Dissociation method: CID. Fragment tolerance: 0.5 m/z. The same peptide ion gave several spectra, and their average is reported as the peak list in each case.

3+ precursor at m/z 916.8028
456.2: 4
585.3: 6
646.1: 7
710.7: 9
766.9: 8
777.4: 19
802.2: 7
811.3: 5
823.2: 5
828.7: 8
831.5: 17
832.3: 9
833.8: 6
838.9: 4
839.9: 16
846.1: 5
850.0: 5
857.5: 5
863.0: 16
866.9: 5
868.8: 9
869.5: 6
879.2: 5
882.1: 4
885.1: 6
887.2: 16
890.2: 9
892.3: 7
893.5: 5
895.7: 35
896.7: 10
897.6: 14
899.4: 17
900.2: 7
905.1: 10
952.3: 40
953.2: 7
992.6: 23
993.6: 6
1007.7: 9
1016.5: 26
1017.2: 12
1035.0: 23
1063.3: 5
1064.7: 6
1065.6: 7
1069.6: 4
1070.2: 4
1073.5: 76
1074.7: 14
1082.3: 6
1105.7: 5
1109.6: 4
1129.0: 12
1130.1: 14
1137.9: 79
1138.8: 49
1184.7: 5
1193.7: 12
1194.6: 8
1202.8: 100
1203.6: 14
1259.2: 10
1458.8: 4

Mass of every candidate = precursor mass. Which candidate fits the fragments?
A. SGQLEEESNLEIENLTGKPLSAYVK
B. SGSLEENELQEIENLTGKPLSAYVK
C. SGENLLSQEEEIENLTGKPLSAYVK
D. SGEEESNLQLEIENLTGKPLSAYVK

B.

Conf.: confident
Explained peaks: 456.2 b5-H2O, 585.3 b6-H2O, 646.1 y12^2, 710.7 y13^2, 766.9 y14^2, 777.4 y7, 831.5 y15^2, 839.9 y22^3, 868.8 y23^3, 885.1 b16-H2O^2, 895.7 y16^2, 952.3 y17^2, 1007.7 y18-H2O^2, 1016.5 y18^2, 1035.0 b19^2, 1069.6 b10-H2O, 1073.5 y19^2, 1137.9 y20^2, 1193.7 y21-H2O^2, 1202.8 y21^2, 1259.2 y22^2, 1458.8 b13